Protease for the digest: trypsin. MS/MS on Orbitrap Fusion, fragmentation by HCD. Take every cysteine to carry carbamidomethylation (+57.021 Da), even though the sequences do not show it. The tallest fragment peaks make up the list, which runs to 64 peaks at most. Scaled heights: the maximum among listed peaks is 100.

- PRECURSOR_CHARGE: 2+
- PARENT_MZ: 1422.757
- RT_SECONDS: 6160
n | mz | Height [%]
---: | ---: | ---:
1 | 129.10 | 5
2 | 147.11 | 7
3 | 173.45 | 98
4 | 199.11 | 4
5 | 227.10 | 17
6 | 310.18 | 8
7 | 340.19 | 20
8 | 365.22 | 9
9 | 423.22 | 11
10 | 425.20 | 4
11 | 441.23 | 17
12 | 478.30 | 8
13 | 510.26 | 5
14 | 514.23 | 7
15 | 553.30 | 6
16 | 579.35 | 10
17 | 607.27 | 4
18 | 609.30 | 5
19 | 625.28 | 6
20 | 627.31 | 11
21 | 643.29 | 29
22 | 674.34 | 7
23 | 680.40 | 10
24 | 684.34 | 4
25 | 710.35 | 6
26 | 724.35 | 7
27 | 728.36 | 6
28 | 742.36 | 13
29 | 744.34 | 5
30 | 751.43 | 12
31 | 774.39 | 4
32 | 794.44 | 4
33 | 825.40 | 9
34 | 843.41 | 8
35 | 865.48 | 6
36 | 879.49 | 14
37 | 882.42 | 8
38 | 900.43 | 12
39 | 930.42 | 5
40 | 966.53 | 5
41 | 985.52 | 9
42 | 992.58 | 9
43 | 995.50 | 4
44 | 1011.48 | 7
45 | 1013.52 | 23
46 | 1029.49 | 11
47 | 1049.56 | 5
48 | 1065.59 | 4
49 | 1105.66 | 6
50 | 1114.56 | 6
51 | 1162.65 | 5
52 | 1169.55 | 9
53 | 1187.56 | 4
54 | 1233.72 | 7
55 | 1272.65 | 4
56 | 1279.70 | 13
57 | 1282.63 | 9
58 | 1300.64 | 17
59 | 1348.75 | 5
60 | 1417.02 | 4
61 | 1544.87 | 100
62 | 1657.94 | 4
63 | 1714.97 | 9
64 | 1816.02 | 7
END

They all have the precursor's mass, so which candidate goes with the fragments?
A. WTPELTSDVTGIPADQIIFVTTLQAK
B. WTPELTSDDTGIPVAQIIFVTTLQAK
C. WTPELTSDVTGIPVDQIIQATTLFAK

C, namely WTPELTSDVTGIPVDQIIQATTLFAK. In terms of matched b and y ions, the counts are 12 for A, 5 for B and 22 for C.

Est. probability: 0.98
Assignments: y1-H2O at 129.10, y1 at 147.11, int. TP at 199.11, int. PE at 227.10, int. PEL at 340.19, y3 at 365.22, int. TPEL at 441.23, y4 at 478.30, b4 at 514.23, int. PVDQI at 553.30, y5 at 579.35, b5-H2O at 609.30, b5 at 627.31, int. PELTSD at 643.29, y6 at 680.40, b6-H2O at 710.35, b6 at 728.36, y7 at 751.43, y8 at 879.49, b8 at 930.42, y9 at 992.58, b9-H2O at 1011.48, b9 at 1029.49, y10 at 1105.66, b11-H2O at 1169.55, b11 at 1187.56, y11 at 1233.72, a12 at 1272.65, b12-H2O at 1282.63, b12 at 1300.64, y12 at 1348.75, y14 at 1544.87, y15 at 1657.94, y16 at 1714.97, y17 at 1816.02